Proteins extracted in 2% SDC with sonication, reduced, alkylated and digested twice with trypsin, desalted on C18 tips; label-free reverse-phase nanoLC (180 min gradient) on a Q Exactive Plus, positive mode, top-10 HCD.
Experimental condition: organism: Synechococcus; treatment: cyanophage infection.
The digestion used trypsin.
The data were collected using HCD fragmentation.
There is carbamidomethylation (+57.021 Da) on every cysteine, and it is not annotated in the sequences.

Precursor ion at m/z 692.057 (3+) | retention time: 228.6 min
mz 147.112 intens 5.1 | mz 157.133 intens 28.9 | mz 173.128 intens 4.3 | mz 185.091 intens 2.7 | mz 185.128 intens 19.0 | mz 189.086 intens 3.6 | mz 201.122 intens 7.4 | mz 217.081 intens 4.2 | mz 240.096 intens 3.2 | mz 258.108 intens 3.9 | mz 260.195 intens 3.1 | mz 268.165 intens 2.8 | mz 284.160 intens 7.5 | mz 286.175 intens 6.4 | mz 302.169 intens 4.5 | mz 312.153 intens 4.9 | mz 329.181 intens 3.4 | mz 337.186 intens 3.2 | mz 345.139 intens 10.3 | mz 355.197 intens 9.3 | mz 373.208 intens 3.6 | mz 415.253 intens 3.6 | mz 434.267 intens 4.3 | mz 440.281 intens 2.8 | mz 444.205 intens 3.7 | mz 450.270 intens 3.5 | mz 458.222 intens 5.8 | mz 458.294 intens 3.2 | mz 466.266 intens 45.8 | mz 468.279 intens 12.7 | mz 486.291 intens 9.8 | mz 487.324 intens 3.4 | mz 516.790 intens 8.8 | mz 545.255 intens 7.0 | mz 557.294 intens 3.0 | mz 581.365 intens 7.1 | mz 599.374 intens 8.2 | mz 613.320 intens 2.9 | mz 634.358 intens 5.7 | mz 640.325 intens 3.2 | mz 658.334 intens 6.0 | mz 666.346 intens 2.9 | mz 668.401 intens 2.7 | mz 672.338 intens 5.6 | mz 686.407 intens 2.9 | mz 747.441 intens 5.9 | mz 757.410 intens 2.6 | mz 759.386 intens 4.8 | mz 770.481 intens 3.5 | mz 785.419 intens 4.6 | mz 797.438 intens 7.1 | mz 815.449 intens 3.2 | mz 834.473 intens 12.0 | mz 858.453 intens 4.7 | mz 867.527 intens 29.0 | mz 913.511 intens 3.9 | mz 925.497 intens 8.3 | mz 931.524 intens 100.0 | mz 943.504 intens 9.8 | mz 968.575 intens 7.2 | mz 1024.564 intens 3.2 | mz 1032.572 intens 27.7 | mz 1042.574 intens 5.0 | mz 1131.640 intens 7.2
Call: ALTSLLSEQVTPSLM[Oxidation]NLLK 90%
PTMs: oxidation on M15
Calculated mass: 2073.1391 Da
Intensity explained: 89%
Cleavages seen: 16 of 18
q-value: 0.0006
Order taken from the database: A1-L2, N16-L17
Assignments: y1 147.112; a2 157.133; internal SL-CO 173.128; internal PS 185.091; b2 185.128; internal TS 189.086; internal SL 201.122; internal SE 217.081; internal EQ-H2O 240.096; internal EQ 258.108; y2 260.195; b3-H2O 268.165; internal LTS-H2O 284.160; b3 286.175; internal LTS 302.169; internal QVT 329.181; internal SEQ 345.139; b4-H2O 355.197; b4 373.208; internal LTSL 415.253; y8-CH4SO^2+ 434.267; internal SEQV 444.205; internal LSEQ 458.222; a5 458.294; y8^2+ 466.266; b5-H2O 468.279; b5 486.291; y4 487.324; y9^2+ 516.790; b6-H2O 581.365; b6 599.374; y5 634.358; b7-H2O 668.401; internal PSLM[Oxidation]NL 672.338; b7 686.407; y6 747.441; b8-H2O 797.438; b8 815.449; y7 834.473; y8-CH4SO 867.527; y8-H2O 913.511; b9-H2O 925.497; y8 931.524; b9 943.504; y9-CH4SO 968.575; b10-H2O 1024.564; y9 1032.572; b10 1042.574; y10 1131.640